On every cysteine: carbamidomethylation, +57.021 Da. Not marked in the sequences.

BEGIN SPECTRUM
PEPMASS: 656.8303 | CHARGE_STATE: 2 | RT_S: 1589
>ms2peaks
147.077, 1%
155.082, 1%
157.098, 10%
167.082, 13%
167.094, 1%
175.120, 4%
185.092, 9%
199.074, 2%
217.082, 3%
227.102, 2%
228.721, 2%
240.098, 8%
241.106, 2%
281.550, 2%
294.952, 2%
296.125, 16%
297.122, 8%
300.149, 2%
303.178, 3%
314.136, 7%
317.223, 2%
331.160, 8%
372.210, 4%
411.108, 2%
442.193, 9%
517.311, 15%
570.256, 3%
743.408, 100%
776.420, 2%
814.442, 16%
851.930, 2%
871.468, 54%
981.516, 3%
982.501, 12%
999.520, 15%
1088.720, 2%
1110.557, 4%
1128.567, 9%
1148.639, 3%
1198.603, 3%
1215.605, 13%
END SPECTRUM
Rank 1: PSEQGAPETLQR
Probability correct: 99%
Alternatives: none close
Mods: none | Formula: C54H89N17O21 | Monoisotopic mass: 1311.6419 Da | Precursor error: +3.2 ppm | Share of listed intensity explained: 86% | Bond coverage: 9 of 11 | Protein: NF-kappa-B essential modulator (IKBKG, Q9Y6K9) | Taxon: Homo sapiens | Residues whose order the peaks leave open: P7-E8, T9-L10
Fragment matches: {"175.12": "y1", "303.18": "y2", "517.31": "y4", "743.41": "y6", "372.21": "y6++", "814.44": "y7", "871.47": "y8", "999.52": "y9", "1128.57": "y10", "1215.61": "y11", "185.09": "b2", "314.14": "b3", "442.19": "b4", "570.26": "b6", "981.52": "y9-H2O", "982.50": "y9-NH3", "1110.56": "y10-H2O", "167.08": "b2-H2O", "296.13": "b3-H2O", "157.10": "a2", "199.07": "internal-SE-H2O", "217.08": "internal-SE", "227.10": "internal-PE"}

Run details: Species of origin: Homo sapiens. The fragments were produced by HCD.